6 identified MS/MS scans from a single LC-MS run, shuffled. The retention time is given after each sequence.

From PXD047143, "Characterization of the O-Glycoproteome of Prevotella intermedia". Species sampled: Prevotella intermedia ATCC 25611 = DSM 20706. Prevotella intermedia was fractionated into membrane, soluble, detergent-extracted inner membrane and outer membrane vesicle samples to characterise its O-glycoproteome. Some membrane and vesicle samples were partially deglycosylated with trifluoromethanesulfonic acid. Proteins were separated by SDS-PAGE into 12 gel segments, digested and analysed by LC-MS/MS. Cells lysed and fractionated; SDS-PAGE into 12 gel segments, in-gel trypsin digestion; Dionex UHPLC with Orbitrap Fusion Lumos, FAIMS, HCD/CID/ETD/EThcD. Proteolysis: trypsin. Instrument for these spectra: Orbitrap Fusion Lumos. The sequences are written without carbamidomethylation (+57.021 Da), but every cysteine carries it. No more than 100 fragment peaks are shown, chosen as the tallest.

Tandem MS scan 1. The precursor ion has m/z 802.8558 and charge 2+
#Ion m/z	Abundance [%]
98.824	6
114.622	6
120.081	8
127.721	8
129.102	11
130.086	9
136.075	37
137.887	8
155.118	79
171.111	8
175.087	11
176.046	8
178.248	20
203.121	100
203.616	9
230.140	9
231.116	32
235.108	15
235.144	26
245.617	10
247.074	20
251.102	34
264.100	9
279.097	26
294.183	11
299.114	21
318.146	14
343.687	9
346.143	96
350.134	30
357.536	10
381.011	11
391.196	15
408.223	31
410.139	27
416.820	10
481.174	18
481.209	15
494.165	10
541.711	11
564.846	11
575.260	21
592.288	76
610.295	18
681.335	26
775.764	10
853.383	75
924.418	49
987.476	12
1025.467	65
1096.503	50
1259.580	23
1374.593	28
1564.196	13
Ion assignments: 120.081 [imm F], 129.102 [y1-H2O], 130.086 [y1-NH3], 136.075 [imm Y], 203.121 [a2], 231.116 [b2], 235.108 [YA internal], 247.074 [MD internal], 251.102 [DY-CO internal], 279.097 [DY internal], 294.183 [y2], 318.146 [a3], 346.143 [b3], 350.134 [DYA internal], 391.196 [y3-NH3], 408.223 [y3], 410.139 [MDY internal], 481.174 [MDYA internal], 592.288 [y4-H2O], 610.295 [y4], 681.335 [y5], 853.383 [y7], 924.418 [y8], 1025.467 [y9], 1096.503 [y10], 1259.580 [y11], 1374.593 [y12]
Rank 1: VMDYATAGDAW[+15.9949]NFK (confidence 90%)
RT (min): 36.6

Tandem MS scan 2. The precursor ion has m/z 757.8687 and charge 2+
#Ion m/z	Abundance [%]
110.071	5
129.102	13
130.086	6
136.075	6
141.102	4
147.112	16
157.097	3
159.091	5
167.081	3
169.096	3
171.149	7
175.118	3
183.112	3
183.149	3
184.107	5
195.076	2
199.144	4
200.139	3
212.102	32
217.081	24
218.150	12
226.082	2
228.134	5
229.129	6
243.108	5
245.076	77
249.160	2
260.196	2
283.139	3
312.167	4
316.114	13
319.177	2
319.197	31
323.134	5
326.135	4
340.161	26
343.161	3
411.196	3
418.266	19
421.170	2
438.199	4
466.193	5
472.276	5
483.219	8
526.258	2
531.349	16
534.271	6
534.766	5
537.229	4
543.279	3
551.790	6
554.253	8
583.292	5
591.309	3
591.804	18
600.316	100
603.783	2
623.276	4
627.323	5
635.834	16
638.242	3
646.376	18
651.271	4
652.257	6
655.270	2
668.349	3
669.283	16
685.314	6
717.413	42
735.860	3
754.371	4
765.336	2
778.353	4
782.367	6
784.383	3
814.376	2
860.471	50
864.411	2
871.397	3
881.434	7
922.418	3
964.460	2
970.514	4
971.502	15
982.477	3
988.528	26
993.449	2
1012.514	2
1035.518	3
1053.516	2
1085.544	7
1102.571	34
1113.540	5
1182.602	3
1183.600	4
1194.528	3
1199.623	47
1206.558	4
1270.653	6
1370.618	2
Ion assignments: 129.102 [y1-H2O], 130.086 [y1-NH3], 141.102 [AP-CO internal], 147.112 [y1], 169.096 [AP internal], 184.107 [PN-CO internal], 200.139 [y2-H2O], 212.102 [PN internal], 217.081 [a2], 218.150 [y2], 243.108 [NQ internal], 245.076 [b2], 283.139 [APN internal], 316.114 [b3], 319.197 [y3], 340.161 [PNQ internal], 343.161 [QE[+14.0157]A internal], 411.196 [APNQ internal], 418.266 [y4], 483.219 [PNQE[+14.0157] internal], 531.349 [y5], 543.279 [y10-NH3++], 551.790 [y10++], 554.253 [PNQE[+14.0157]A internal], 591.309 [y11-H2O++], 591.804 [y11-NH3++], 600.316 [y11++], 627.323 [y12-NH3++], 635.834 [y12++], 638.242 [b6-NH3], 646.376 [y6], 655.270 [b6], 669.283 [PNQE[+14.0157]AD internal], 717.413 [y7], 860.471 [y8], 970.514 [y9-H2O], 971.502 [y9-NH3], 988.528 [y9], 1085.544 [y10-NH3], 1102.571 [y10], 1182.602 [y11-NH3], 1183.600 [y11-NH3 M+1], 1199.623 [y11], 1270.653 [y12]
Rank 1: DEAPNQE[+14.0157]ADIVTAK (confidence 90%)
RT (min): 35.4

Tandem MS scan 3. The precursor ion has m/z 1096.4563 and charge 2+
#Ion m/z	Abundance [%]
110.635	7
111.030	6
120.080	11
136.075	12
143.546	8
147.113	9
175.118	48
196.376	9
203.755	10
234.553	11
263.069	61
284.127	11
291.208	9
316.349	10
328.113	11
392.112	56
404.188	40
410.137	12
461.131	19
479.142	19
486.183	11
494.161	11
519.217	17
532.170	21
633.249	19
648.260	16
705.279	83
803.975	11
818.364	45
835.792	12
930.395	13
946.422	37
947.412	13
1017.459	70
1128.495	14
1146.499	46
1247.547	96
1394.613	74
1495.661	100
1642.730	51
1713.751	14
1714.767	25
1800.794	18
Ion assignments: 120.080 [imm F], 175.118 [y1], 263.069 [b2], 328.113 [b3-CH4SO], 392.112 [b3], 404.188 [y3], 461.131 [b4-H2O], 479.142 [b4], 486.183 [b5-CH4SO], 519.217 [y4], 532.170 [b5-H2O], 633.249 [b6-CH4SO], 648.260 [y5], 705.279 [y6], 818.364 [y7], 946.422 [y8], 1017.459 [y9], 1128.495 [y10-H2O], 1146.499 [y10], 1247.547 [y11], 1394.613 [y12], 1495.661 [y13], 1642.730 [y14], 1800.794 [y16]
Rank 1: M[+15.9949]DESAFTFTEAQLGEDNDR (confidence 99%)
RT (min): 45.0

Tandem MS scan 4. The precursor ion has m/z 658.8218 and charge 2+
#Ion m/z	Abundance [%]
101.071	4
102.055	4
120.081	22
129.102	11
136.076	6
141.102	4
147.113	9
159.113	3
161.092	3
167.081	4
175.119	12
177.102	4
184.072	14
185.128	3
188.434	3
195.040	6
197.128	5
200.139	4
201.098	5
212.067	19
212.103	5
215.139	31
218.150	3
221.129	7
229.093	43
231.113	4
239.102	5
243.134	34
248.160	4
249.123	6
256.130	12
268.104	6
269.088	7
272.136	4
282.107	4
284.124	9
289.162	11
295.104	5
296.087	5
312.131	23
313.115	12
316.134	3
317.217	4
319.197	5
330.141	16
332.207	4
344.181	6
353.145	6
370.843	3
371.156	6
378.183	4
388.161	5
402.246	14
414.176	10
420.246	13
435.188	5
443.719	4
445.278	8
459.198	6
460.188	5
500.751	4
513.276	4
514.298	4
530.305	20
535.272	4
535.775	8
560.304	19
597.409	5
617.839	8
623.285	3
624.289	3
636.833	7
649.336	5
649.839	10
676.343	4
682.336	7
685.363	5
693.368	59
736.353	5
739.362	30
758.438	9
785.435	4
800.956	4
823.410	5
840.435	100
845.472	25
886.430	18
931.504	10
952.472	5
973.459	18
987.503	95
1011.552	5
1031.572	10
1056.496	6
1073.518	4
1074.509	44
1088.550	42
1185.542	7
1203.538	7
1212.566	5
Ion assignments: 102.055 [imm E], 120.081 [imm F], 129.102 [y1-H2O], 147.113 [y1], 215.139 [a2], 243.134 [b2], 248.160 [y2], 319.197 [y3], 344.181 [b3], 420.246 [y4], 435.188 [FDTA internal], 443.719 [y8++], 535.272 [y5], 682.336 [y6], 739.362 [y7], 886.430 [y8], 973.459 [y9], 1056.496 [y10-H2O], 1074.509 [y10], 1185.542 [y11-H2O]
Rank 1: IETSFGFDTATK (confidence 99%)
RT (min): 38.5

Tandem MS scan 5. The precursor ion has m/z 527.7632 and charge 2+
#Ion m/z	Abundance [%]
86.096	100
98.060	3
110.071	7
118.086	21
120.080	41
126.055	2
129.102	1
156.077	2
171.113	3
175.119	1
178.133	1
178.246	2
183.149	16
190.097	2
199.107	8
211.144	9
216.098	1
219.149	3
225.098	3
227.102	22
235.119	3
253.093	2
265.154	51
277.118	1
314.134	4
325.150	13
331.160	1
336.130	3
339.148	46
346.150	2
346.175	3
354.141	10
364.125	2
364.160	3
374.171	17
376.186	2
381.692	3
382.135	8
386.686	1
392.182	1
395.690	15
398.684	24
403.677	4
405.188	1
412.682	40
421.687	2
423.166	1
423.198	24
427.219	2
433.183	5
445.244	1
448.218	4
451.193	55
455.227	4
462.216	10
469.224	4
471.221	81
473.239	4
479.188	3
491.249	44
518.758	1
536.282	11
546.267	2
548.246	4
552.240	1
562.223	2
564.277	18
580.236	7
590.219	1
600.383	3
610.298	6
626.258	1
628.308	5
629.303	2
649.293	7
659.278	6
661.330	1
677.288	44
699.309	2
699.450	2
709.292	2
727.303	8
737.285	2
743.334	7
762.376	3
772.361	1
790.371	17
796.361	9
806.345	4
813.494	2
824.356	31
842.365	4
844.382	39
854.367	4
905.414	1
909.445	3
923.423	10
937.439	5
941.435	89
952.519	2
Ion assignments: 86.096 [imm L/I], 110.071 [imm H], 118.086 [y1], 120.080 [imm F], 171.113 [PT-CO internal], 183.149 [a2], 199.107 [PT internal], 211.144 [b2], 225.098 [DH-CO internal], 227.102 [PE internal], 235.119 [HP internal], 253.093 [DH internal], 265.154 [y2], 277.118 [EF internal], 314.134 [PTD internal], 336.130 [TDH-H2O internal], 346.150 [HPE-H2O internal], 354.141 [TDH internal], 364.160 [HPE internal], 374.171 [PEF internal], 376.186 [y3-H2O], 386.686 [b7-H2O++], 395.690 [b7++], 427.219 [b4], 451.193 [PTDH internal], 462.216 [y8-H2O++], 469.224 [b8++], 471.221 [y8++], 473.239 [y4-H2O], 479.188 [DHPE internal], 491.249 [y4], 518.758 [precursor-H2O++], 536.282 [a5], 546.267 [b5-H2O], 548.246 [PTDHP internal], 564.277 [b5], 610.298 [y5-H2O], 628.308 [y5], 661.330 [b6], 677.288 [PTDHPE internal], 743.334 [y6], 762.376 [a7], 772.361 [b7-H2O], 790.371 [b7], 844.382 [y7], 909.445 [a8], 923.423 [y8-H2O], 937.439 [b8], 941.435 [y8]
Rank 1: IPTDHPEFV (confidence 99%)
RT (min): 34.8

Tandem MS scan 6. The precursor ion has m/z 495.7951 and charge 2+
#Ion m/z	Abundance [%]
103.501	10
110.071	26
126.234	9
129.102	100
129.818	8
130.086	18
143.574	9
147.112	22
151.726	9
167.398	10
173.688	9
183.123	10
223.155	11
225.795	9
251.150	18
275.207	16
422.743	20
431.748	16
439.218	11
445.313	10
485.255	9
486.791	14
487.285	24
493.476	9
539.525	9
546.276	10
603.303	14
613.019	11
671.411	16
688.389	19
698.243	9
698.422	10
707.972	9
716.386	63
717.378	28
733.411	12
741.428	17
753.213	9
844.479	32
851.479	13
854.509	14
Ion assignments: 110.071 [imm H], 129.102 [y1-H2O], 130.086 [y1-NH3], 147.112 [y1], 183.123 [b1], 275.207 [y2], 422.743 [b7++], 445.313 [y4], 486.791 [precursor-H2O++], 487.285 [precursor-NH3++], 546.276 [b4], 603.303 [b5], 671.411 [y6], 688.389 [a6], 716.386 [b6], 844.479 [b7]
Rank 1: [+26.0157]-RHPEGLKK (confidence 90%)
RT (min): 17.6